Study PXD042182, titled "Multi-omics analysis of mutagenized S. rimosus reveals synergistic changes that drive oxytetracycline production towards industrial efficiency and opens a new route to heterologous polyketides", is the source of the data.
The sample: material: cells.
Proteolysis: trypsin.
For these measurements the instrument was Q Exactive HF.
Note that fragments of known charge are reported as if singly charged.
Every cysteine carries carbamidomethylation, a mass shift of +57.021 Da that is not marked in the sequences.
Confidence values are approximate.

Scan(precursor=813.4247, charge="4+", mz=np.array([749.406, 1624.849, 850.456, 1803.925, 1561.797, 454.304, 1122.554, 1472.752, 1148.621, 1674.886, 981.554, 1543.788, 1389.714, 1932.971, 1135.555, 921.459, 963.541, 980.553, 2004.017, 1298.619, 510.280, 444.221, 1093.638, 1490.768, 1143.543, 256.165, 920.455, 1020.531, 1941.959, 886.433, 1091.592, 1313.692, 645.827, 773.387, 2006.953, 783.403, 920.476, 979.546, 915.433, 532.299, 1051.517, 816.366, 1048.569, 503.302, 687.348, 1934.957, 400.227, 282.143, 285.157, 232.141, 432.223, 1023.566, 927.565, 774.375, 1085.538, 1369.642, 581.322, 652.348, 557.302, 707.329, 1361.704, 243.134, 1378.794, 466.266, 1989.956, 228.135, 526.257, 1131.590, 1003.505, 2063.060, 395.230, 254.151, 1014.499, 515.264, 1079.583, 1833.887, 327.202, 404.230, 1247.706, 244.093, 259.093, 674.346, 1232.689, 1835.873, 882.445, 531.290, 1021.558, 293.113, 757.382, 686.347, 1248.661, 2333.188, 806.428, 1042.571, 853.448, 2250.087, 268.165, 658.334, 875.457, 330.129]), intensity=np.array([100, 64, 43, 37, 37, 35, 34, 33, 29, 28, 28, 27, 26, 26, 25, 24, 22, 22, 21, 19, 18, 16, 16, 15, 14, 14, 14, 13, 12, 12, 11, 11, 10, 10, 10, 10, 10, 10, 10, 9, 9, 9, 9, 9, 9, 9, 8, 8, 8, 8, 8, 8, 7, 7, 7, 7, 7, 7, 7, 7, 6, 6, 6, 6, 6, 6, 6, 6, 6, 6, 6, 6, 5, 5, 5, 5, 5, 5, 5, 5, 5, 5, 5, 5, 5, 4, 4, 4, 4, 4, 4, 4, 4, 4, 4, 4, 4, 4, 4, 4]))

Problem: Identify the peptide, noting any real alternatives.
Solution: VAGAFHTVHMAPAVTALEEAVGQLTPAAPHTR
Match confidence: 0.99

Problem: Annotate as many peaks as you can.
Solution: 228.135 b3, 243.134 int LE, 259.093 int EE, 268.165 int PAV, 285.157 int VGQ, 330.129 int EEA, 510.280 y4, 526.257 b10²⁺, 581.322 y5, 645.827 b13²⁺, 652.348 y6, 749.406 y7, 850.456 y8, 920.476 b9, 963.541 y9, 1051.517 b10, 1091.592 y10, 1122.554 b11, 1131.590 y11-NH3, 1148.621 y11, 1389.714 b14, 1472.752 b15-H2O, 1490.768 b15, 1543.788 b16-H2O, 1561.797 b16, 1674.886 b17, 1803.925 b18, 1932.971 b19, 2004.017 b20

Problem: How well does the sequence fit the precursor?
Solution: That is an error of -0.6 ppm, since the calculated m/z is 813.4252.